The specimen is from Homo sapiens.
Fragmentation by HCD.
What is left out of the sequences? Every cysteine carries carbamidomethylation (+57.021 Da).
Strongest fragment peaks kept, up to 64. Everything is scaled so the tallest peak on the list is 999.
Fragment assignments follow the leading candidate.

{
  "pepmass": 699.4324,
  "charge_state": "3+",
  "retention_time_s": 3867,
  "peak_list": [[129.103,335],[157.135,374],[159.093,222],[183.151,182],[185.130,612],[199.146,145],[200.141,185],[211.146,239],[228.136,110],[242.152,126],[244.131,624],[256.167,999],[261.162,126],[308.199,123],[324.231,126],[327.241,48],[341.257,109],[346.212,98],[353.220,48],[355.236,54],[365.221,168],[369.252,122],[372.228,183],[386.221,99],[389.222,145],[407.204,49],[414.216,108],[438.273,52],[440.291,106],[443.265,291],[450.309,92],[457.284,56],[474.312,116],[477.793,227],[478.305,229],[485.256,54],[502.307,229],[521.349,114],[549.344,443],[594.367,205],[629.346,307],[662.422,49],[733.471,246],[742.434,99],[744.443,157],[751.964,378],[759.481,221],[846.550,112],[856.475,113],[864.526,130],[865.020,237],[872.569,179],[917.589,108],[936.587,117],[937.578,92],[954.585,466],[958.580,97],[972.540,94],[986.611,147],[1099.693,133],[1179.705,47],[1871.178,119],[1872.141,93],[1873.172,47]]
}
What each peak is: 244.131 y2; 372.228 y3; 443.265 y4; 629.346 y5; 742.434 y6; 856.475 y7; 1179.705 y10; 864.526 y16(2+); 185.130 b2; 256.167 b3; 369.252 b4; 733.471 b8; 846.550 b9; 917.589 b10; 157.135 a2; 341.257 a4; 242.152 int GLA; 308.199 int LPP; 324.231 int PLL; 355.236 int LGLA; 365.221 int PPLG; 386.221 int WAK; 414.216 int NLW; 438.273 int PLLN; 478.305 int PPLGL; 485.256 int NLWA; 549.344 int PPLGLA; 159.093 imm(W); 865.020 y16(2+) isotope
Leading candidate: ALALPPLGLAPLLNLWAKPQ
Match confidence: 0.99
Precursor error: +9.3 ppm | Matched intensity: 55% | Backbone bonds with an ion: 12 of 19 | Protein match: Sex hormone-binding globulin (SHBG, P04278) | Residues: 325-344 | Protein's organism: Homo sapiens | Precursor neutral mass: 2095.275 Da